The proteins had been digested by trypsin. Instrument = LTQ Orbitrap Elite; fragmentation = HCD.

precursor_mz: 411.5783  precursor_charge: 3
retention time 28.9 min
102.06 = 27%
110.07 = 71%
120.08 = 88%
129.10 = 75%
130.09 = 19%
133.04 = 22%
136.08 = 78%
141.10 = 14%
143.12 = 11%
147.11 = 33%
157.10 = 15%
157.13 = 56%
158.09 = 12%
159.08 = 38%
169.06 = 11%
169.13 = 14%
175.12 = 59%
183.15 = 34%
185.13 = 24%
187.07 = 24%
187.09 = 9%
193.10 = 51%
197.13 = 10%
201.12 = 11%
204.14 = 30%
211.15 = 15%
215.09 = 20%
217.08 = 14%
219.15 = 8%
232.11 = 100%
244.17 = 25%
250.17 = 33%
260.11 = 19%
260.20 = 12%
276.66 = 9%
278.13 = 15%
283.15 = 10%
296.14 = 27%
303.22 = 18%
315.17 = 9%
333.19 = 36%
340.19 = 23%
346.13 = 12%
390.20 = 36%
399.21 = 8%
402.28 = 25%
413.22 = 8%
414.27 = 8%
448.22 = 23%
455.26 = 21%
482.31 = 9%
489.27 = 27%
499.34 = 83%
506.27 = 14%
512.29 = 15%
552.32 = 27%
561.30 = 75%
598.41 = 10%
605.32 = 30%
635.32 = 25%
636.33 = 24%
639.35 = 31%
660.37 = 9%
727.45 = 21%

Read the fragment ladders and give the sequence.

The precursor has m/z 411.5783 and charge 3+, which gives a neutral mass of 1231.713 Da.

y ions, from the C-terminus, starting at water plus a proton (19.018):
y1 175.12: +156.10 = R
y2 303.22: +128.10 = K
y3 402.28: +99.06 = V
y4 499.34: +97.06 = P
y5 598.41: +99.07 = V
y6 727.45: +129.04 = E
Last y -> MH+ (whole peptide): 505.27 = a stretch that the mass alone does not identify

Start at 1.007 (a proton) and follow the b series from the N-terminus:
b2 159.08: +158.07 = a gap, perhaps A + S, or G + T
b3 296.14: +137.06 = H
b5 506.27: +210.13 = a gap, perhaps L/I + P
b6 635.32: +129.05 = E

These singly charged ions give only part of the sequence: (158.07 Da)H(210.13 Da)EVPVKR.

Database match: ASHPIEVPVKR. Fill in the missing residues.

158.07 = AS (calculated 158.069)
210.13 = PI (calculated 210.137)
Total: 1231.704 Da calculated, 1231.713 Da from the precursor.

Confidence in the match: 0.99
Peak assignments: y4 (499.34), H immonium (110.07), y1 (175.12), b2 (159.08), y4++ (250.17), b3 (296.14), E immonium (102.06), b6 (635.32), y3 (402.28), internal PIE (340.19), y6 (727.45), y2 (303.22), b3-H2O (278.13), b5 (506.27), y1-NH3 (158.09), y5 (598.41), y4-NH3 (482.31)
Apparently also in the isolation window: C(+57.02)VLDSAR (2+, m/z 410.71): y3 (333.19), y4 (448.22), y5 (561.30), y6 (660.37)